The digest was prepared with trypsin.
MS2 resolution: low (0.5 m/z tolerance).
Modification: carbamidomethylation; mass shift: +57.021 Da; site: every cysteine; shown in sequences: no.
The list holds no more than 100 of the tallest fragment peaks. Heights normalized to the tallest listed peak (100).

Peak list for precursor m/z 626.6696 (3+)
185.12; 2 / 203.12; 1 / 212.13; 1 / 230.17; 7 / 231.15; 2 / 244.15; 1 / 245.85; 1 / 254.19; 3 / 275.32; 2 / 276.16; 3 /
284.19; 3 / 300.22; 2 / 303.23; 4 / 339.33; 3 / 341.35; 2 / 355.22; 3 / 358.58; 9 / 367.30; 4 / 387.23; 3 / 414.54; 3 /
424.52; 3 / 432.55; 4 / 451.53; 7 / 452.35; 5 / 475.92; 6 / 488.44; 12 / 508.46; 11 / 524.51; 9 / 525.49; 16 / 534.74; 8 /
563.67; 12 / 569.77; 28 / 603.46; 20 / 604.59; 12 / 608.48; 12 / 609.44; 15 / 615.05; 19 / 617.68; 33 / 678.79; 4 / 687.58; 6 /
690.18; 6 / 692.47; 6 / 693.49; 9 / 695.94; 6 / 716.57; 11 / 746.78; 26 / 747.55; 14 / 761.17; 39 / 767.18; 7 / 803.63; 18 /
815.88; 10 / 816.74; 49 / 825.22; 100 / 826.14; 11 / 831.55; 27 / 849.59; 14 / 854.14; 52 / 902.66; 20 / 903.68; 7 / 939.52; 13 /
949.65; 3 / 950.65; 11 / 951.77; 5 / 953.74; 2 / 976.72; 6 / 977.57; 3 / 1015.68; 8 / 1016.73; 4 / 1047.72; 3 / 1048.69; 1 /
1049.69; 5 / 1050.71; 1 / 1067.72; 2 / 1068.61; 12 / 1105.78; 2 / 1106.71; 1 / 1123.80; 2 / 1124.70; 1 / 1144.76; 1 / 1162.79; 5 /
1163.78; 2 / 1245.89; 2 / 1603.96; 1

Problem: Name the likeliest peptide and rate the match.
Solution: TKQFQTELADIDNVKK
Confidence: 0.99

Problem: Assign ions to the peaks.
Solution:
| m/z | ion |
|---|---|
| 275.32 | y2 |
| 488.44 | y4 |
| 603.46 | y5 |
| 716.57 | y6 |
| 831.55 | y7 |
| 902.66 | y8 |
| 1015.68 | y9 |
| 508.46 | y9(2+) |
| 339.33 | y9(3+) |
| 1144.76 | y10 |
| 1245.89 | y11 |
| 761.17 | y13(2+) |
| 825.22 | y14(2+) |
| 230.17 | b2 |
| 432.55 | b7(2+) |
| 976.72 | b8 |
| 1047.72 | b9 |
| 524.51 | b9(2+) |
| 1162.79 | b10 |
| 695.94 | b12(2+) |
| 1603.96 | b14 |
| 341.35 | b3-NH3 |
| 903.68 | y8+i |
| 977.57 | b8+i |
| 1016.73 | y9+i |
| 1048.69 | b9+i |
| 1163.78 | b10+i |

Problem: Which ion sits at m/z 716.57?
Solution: The peak at m/z 716.57 is assigned to y6, which represents the last 6 residues (IDNVKK), charge 1+.

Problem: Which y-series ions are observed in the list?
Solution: y2, y4, y5, y6, y7, y8, y9, y10, y11, y13 and y14.